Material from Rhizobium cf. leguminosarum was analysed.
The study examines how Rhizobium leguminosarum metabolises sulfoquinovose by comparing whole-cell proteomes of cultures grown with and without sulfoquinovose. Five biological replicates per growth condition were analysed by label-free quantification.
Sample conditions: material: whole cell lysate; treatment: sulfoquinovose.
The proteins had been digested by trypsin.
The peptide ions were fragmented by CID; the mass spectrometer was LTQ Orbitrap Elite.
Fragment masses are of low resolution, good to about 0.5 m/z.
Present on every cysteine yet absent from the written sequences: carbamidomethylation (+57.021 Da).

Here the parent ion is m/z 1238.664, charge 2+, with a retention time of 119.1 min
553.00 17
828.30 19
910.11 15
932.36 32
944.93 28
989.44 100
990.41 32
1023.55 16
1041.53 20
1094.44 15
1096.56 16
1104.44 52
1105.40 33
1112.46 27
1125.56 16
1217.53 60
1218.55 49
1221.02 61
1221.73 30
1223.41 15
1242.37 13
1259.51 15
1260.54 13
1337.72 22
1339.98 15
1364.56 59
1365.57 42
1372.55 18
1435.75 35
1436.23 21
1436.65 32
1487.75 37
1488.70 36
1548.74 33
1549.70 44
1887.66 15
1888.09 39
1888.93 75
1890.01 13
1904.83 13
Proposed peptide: DAVTTTPEILAFLDGPDFLIVTK (confidence 90%)
Calculated monoisotopic mass: 2475.3149 Da
Intensity explained: 66%
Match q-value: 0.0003
Observed mass: 2475.313 Da
Assignments:
553.00 17 n/a
828.30 19 n/a
910.11 15 b9-H2O+
932.36 32 y8+
944.93 28 y17++
989.44 100 y9+
990.41 32 y9+ 13C
1023.55 16 b10-H2O+
1041.53 20 b10+
1094.44 15 b11-H2O+
1096.56 16 y20++
1104.44 52 y10+
1105.40 33 y10+ 13C
1112.46 27 b11+
1125.56 16 n/a
1217.53 60 y11+
1218.55 49 y11+ 13C
1221.02 61 n/a
1221.73 30 n/a
1223.41 15 n/a
1242.37 13 n/a
1259.51 15 b12+
1260.54 13 b12+ 13C
1337.72 22 n/a
1339.98 15 n/a
1364.56 59 y12+
1365.57 42 y12+ 13C
1372.55 18 b13+
1435.75 35 y13+
1436.23 21 n/a
1436.65 32 n/a
1487.75 37 b14+
1488.70 36 b14+ 13C
1548.74 33 y14+
1549.70 44 n/a
1887.66 15 n/a
1888.09 39 y17+
1888.93 75 n/a
1890.01 13 n/a
1904.83 13 n/a